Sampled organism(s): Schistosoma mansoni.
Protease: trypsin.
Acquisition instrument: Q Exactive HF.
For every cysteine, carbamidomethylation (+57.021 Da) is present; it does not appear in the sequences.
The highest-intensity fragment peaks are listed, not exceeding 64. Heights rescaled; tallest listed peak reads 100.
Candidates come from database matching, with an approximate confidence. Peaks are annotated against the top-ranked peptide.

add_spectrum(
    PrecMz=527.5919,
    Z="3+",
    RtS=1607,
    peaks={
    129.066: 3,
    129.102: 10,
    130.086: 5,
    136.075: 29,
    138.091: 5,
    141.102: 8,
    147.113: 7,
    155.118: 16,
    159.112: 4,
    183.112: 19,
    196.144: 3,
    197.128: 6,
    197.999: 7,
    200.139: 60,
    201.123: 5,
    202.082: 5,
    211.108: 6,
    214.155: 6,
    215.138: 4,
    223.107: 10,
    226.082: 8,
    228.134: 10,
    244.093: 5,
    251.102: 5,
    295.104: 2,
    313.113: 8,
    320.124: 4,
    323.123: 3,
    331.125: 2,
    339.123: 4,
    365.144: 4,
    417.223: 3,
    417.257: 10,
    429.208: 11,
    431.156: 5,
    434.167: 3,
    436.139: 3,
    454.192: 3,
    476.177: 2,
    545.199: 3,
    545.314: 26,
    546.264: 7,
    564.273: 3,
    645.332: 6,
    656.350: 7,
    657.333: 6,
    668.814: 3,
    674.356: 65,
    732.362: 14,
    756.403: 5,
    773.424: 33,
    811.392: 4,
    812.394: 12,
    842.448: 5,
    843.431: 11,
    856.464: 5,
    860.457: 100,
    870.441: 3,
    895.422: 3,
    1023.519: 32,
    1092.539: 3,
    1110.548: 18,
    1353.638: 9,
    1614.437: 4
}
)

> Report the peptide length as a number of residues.
The peptide is 13 residues long.

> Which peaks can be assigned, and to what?
| m/z | ion |
|---|---|
| 147.113 | y1+ |
| 417.257 | y3+ |
| 545.314 | y4+ |
| 674.356 | y5+ |
| 773.424 | y6+ |
| 860.457 | y7+ |
| 1023.519 | y8+ |
| 1110.548 | y9+ |
| 1353.638 | y11+ |
| 228.134 | b2+ |
| 129.102 | y1-H2O+ |
| 130.086 | y1-NH3+ |
| 656.350 | y5-H2O+ |
| 657.333 | y5-NH3+ |
| 756.403 | y6-NH3+ |
| 842.448 | y7-H2O+ |
| 843.431 | y7-NH3+ |
| 1092.539 | y9-H2O+ |
| 668.814 | y11-NH3++ |
| 211.108 | b2-NH3+ |
| 454.192 | b4-NH3+ |
| 200.139 | a2+ |
| 202.082 | NS internal |
| 223.107 | SY-CO internal |
| 226.082 | EN-H2O internal |
| 244.093 | EN internal |
| 251.102 | SY internal |
| 313.113 | ENS-H2O internal |
| 331.125 | ENS internal |
| 365.144 | NSY internal |
| 136.075 | Y immonium |

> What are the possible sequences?
NLENSYSVEQNRK (prob. 99%)